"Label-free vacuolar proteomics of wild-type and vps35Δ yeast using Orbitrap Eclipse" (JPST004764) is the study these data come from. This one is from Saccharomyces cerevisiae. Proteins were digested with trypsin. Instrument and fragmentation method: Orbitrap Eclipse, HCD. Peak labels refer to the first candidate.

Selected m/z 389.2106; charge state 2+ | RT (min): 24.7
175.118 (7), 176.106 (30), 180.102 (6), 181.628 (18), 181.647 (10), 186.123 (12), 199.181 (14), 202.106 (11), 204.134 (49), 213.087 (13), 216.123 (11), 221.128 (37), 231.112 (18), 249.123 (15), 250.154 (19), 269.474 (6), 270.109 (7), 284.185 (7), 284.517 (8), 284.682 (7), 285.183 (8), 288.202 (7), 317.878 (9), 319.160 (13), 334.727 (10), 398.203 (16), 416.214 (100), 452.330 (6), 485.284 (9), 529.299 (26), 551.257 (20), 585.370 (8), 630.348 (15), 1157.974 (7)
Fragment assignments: 204.134 -> y2+, 319.160 -> y3+, 416.214 -> y4+, 529.299 -> y5+, 630.348 -> y6+, 249.123 -> b2+, 186.123 -> y2-H2O+, 398.203 -> y4-H2O+, 231.112 -> b2-H2O+, 221.128 -> a2+, 213.087 -> internal PD, 270.109 -> internal PDG
Sequence: FTIPDGK (confidence 99%)
PTMs: none
Formula: C36H56N8O11
Calculated monoisotopic mass: 776.4069 Da
Intensity explained: 57%
Backbone bonds with an ion: 5 of 6
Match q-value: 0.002
Source protein: Glutamate--tRNA ligase, cytoplasmic (GUS1, P46655)
Organism: Saccharomyces cerevisiae
Cleavage: one end was not made by the enzyme